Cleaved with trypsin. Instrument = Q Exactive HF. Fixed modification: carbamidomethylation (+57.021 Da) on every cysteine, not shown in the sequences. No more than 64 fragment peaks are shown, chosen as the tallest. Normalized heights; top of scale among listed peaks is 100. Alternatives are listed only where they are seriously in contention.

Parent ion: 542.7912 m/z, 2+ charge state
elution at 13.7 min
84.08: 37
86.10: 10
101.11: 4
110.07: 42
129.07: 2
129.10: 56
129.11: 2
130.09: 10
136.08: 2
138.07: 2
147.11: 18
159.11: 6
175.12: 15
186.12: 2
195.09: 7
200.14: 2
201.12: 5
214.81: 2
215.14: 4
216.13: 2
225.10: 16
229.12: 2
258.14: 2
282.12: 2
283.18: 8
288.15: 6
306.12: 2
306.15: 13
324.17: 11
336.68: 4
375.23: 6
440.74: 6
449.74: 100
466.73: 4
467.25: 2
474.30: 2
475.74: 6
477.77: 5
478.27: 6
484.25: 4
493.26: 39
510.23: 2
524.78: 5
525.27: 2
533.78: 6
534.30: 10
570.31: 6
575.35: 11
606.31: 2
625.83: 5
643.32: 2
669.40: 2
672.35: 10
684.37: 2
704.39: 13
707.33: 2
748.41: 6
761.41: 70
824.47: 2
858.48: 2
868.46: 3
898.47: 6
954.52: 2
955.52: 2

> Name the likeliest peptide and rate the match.
VSHGETVTVR
Probability correct: 0.99
Not ruled out: none found

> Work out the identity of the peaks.
y(1)	175.12
y(3)	375.23
y(4)	474.30
y(5)	575.35
y(6)	704.39
y(7)	761.41
y(8)	898.47
y(8)^2	449.74
y(9)^2	493.26
b(3)	324.17
b(5)	510.23
y(8)-H2O^2	440.74
y(9)-H2O^2	484.25
b(3)-H2O	306.15
a(2)	159.11
precursor-H2O^2	533.78
int(HG)	195.09
int(TV)	201.12
int(SH)	225.10
int(SHG)	282.12
imm H	110.07
imm R	129.11